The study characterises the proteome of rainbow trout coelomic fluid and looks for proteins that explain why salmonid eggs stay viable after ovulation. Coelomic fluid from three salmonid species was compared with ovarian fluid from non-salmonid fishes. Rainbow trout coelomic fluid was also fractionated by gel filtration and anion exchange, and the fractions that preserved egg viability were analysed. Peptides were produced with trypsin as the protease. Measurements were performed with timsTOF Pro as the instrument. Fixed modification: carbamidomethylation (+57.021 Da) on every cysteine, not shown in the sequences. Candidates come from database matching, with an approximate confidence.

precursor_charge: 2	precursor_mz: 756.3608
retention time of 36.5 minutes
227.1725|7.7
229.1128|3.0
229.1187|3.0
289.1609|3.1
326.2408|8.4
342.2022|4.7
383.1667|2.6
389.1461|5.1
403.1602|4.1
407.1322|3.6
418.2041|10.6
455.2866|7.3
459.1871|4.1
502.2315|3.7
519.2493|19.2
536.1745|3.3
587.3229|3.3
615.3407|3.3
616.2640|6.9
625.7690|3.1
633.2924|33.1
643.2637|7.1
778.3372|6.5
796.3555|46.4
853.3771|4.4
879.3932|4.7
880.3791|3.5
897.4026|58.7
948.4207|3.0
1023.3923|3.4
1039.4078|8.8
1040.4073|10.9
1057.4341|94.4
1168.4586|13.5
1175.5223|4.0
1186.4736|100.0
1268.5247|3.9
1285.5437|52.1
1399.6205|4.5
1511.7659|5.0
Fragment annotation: 227.1725 [b2], 229.1187 [int VE], 289.1609 [y2], 326.2408 [b3], 342.2022 [int LVE], 389.1461 [int VEC], 418.2041 [y3], 455.2866 [b4], 502.2315 [int LVEC], 519.2493 [y4], 616.2640 [y5-NH3], 633.2924 [y5], 796.3555 [y6], 879.3932 [y7-H2O], 880.3791 [y7-NH3], 897.4026 [y7], 1040.4073 [y8-NH3], 1057.4341 [y8], 1168.4586 [y9-H2O], 1186.4736 [y9], 1268.5247 [y10-NH3], 1285.5437 [y10]
Proposed sequence: LLVECTYNTENR
ID confidence: 99%
Modified residues: only the fixed ones
Elemental formula: C63H102N18O23S
Precursor error: -1.0 ppm
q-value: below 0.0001
Observed mass: 1510.707 Da